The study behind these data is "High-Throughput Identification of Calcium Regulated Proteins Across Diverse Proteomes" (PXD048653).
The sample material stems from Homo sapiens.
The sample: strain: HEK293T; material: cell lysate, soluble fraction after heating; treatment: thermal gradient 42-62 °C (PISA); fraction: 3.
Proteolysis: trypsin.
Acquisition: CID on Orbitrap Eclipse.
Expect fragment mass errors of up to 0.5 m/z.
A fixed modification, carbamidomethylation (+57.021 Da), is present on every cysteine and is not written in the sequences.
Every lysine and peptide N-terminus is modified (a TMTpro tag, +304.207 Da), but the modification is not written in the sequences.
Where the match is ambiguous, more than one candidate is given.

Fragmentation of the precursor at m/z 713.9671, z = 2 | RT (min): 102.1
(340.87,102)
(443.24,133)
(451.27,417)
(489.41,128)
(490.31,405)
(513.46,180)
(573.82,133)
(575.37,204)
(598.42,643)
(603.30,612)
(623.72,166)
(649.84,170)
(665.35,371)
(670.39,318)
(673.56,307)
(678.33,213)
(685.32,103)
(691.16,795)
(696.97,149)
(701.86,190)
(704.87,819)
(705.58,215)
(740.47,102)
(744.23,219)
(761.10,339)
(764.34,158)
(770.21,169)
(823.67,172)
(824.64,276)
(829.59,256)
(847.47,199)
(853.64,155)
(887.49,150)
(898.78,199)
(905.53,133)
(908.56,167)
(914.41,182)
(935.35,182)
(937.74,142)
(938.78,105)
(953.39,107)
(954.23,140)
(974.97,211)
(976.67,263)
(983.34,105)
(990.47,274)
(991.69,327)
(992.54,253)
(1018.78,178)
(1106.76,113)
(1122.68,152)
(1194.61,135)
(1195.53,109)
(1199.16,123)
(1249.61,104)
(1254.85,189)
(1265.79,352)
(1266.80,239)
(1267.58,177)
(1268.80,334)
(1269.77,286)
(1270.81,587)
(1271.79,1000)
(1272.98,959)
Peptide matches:
#1 NALLLFK [75%]
Measured neutral mass: 1425.920 Da
Fragment matches:
y1: 451.27
b2: 490.31
a3: 575.37
y2: 598.42
b3: 603.30
prec-H2O 2+: 704.87
y4: 824.64
b5: 829.59
y5: 937.74
y5 isotope: 938.78
b6: 976.67
y6-NH3: 991.69
y6-NH3 isotope: 992.54